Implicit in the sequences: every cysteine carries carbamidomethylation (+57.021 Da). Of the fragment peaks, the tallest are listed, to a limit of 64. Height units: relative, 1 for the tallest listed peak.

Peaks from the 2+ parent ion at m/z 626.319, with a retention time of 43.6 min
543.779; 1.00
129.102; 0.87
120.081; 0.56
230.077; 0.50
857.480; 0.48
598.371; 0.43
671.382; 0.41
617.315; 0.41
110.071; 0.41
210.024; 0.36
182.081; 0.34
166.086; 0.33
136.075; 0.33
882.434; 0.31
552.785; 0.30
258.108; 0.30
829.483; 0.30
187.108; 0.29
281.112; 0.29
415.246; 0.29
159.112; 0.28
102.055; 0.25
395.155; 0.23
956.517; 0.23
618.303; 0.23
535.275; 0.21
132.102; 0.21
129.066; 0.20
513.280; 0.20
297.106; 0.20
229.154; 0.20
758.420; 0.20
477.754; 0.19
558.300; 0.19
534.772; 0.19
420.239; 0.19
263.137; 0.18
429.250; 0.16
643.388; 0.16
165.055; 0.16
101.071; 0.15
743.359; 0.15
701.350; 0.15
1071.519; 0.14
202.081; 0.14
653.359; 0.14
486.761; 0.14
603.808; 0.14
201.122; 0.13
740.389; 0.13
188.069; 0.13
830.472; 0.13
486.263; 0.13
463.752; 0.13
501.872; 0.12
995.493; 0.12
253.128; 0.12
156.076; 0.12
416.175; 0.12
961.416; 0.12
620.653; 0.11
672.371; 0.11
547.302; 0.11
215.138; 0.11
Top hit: EGRSKISVNDF, confident, 99%
Chemical formula: C53H86N16O19
Bonds covered: 6 of 10
From protein: Dihydrolipoyllysine-residue acetyltransferase component of pyruvate dehydrogenase complex, mitochondrial (DLAT, P10515)
Residues: 469-479
Protein's organism: Homo sapiens
Precursor neutral mass: 1250.623 Da
Order taken from the database: E1-K5
Peak assignments:
m/z 166.09: y1
m/z 281.11: y2
m/z 395.16: y3
m/z 558.30: b5
m/z 671.38: b6
m/z 758.42: b7
m/z 857.48: b8
m/z 429.25: b8++
m/z 486.26: b9++
m/z 543.78: b10++
m/z 552.79: y10-H2O++
m/z 420.24: b8-H2O++
m/z 477.75: b9-NH3++
m/z 534.77: b10-H2O++
m/z 102.06: a1
m/z 643.39: a6
m/z 829.48: a8
m/z 617.32: precursor-H2O++
m/z 416.18: int(SVND)
m/z 120.08: imm F
m/z 486.76: b9++ iso1
m/z 535.28: b10-H2O++ iso1

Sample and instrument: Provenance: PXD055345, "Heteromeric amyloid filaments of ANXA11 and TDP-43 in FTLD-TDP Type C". Sample species: Homo sapiens. Sample details: material: prefrontal cortex, sarkosyl-insoluble filament extract; clinical group: FTLD-TDP type C; extract: sarkosyl-insoluble, chymotrypsin digest; fraction: 1. enzyme=chymotrypsin. For these measurements the instrument was Q Exactive Plus and fragmentation was done by HCD.